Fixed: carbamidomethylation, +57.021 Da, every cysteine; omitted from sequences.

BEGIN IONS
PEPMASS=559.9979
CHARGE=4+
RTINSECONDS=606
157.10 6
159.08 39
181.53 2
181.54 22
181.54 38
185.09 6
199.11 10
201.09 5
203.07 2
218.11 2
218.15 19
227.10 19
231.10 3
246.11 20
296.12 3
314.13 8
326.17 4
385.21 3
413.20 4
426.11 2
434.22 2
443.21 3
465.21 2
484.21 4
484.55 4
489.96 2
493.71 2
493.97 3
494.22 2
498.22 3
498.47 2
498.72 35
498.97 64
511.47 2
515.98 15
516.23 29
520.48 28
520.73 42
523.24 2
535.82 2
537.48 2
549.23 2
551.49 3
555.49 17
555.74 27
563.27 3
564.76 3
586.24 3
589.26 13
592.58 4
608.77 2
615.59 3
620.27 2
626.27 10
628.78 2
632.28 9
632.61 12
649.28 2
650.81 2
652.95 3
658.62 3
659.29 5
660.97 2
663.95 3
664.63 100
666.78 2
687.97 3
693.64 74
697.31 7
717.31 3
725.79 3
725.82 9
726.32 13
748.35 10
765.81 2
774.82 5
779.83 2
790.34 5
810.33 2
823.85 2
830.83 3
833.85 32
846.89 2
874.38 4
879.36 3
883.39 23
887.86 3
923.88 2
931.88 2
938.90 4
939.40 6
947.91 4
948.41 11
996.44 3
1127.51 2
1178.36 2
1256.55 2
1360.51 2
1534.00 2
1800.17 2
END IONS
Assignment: SASPEVSEGHENQHGQESEAK
Confidence in the match: 99%
Modified residues: none | Molecular formula: C89H137N29O39 | Calculated monoisotopic mass: 2235.9628 Da | Protein: Ribonuclease H1 (RNASEH1, O60930) | Location: 74-94 | Protein's organism: Homo sapiens | Measured neutral mass: 2235.962 Da
Labelled peaks:
157.10: int SP-CO
159.08: b2
185.09: int SP
199.11: int PE-CO
201.09: int EA
218.11: a3
218.15: y2
227.10: int PE
246.11: b3
296.12: int SPE-H2O
314.13: int SPE
326.17: int PEV
413.20: int SPEV
434.22: y4
443.21: y8^2
465.21: y12^3
484.21: y13^3
484.55: y13^3+i
498.72: y9-NH3^2
520.48: y19^4
520.73: y19^4+i
555.49: precursor-H2O^4
555.74: precursor-H2O^4+i
563.27: y5
589.26: y16^3
628.78: y11^2
632.28: y17^3
632.61: y17^3+i
664.63: y18^3
693.64: y19^3
697.31: y12^2
717.31: y20^3
725.82: y13^2
726.32: y13^2+i
748.35: y7
790.34: y14^2
833.85: y15^2
874.38: y16-H2O^2
883.39: y16^2
938.90: y17-H2O^2
939.40: y17-NH3^2
947.91: y17^2
996.44: y18^2
1127.51: y10
1256.55: y11

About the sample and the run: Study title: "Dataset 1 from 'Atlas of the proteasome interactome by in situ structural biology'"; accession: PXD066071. Organism: Homo sapiens. Cells crosslinked with SDA and UV, streptavidin pull-down, TEV elution, digestion; peptides fractionated by size exclusion (Superdex 30) then SCX; Orbitrap Eclipse, BoxCar acquisition, optional FAIMS. Sample details: treatment: in situ SDA crosslinking with UV; fraction: SEC fraction 9. The peptides come from proteins digested with trypsin. What were the spectra measured on? Orbitrap Eclipse.